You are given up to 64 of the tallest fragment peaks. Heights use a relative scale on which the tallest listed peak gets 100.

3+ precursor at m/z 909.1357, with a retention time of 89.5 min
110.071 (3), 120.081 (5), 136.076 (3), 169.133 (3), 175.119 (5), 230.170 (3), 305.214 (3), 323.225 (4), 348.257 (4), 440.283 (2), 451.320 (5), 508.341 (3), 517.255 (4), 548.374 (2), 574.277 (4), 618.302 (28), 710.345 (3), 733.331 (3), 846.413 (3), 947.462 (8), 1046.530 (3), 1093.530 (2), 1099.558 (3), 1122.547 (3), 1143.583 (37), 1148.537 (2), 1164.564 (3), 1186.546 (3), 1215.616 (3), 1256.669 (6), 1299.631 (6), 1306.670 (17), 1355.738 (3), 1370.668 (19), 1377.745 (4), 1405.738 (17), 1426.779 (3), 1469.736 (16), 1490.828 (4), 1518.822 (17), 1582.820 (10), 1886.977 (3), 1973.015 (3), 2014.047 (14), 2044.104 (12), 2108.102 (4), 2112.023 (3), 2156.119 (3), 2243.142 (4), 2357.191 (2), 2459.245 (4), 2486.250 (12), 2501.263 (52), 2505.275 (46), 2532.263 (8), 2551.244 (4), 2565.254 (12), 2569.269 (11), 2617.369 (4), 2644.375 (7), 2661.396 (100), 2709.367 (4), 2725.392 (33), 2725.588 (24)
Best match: no confident match
Neutral mass: 2724.385 Da

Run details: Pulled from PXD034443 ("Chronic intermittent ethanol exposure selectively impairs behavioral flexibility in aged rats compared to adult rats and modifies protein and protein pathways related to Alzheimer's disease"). The material is from Rattus norvegicus. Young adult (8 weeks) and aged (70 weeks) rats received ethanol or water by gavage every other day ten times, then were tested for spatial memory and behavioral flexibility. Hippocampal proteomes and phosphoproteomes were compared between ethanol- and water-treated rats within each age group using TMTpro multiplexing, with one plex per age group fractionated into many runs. Sample conditions: material: hippocampus; time: aged (70 weeks old at start); tmt mix: ethanol gavage and water gavage rats; fraction: 7. Protein cleavage by trypsin. Instrument for these spectra: Q Exactive HF.